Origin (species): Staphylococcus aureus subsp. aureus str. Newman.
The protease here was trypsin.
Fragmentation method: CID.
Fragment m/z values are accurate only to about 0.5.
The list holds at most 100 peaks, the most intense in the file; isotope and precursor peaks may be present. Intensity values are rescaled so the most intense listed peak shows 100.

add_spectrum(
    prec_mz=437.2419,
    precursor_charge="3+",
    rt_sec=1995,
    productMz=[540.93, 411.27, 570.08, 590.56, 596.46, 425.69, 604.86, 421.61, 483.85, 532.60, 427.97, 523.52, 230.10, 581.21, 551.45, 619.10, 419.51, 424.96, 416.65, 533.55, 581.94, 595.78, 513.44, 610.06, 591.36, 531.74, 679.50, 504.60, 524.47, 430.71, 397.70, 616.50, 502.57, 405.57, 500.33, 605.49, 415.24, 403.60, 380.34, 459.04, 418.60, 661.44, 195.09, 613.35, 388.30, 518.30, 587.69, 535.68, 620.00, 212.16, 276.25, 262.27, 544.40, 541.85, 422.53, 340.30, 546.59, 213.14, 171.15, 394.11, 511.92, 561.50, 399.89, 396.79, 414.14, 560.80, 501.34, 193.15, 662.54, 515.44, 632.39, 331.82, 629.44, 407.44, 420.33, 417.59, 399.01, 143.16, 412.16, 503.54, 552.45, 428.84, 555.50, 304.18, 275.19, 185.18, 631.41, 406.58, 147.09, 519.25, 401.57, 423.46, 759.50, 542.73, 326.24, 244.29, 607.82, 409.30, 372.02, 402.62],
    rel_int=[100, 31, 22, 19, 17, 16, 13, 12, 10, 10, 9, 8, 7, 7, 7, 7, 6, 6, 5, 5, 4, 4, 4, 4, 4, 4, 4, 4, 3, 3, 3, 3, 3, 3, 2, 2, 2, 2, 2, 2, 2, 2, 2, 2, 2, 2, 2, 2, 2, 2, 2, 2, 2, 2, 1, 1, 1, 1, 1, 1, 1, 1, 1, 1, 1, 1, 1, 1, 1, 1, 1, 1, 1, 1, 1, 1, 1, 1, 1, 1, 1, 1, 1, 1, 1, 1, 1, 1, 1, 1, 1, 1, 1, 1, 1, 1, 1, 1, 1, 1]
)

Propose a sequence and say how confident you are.
1. TQNSSIQYLKK, 0.99

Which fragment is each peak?
y9++ (540.93); y10++ (604.86); y8++ (483.85); b2+ (230.10); y4+ (551.45); y5+ (679.50); y4+ M+1 (552.45)

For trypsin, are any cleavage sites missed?
1: after K10.

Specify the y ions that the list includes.
y4, y5, y8, y9 and y10.

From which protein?
DegV domain-containing protein SAV1425 (SAV1425, P67370), residues 203 to 213.

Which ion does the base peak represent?
m/z 540.93: y9++, the last 9 residues (NSSIQYLKK), charge 2+.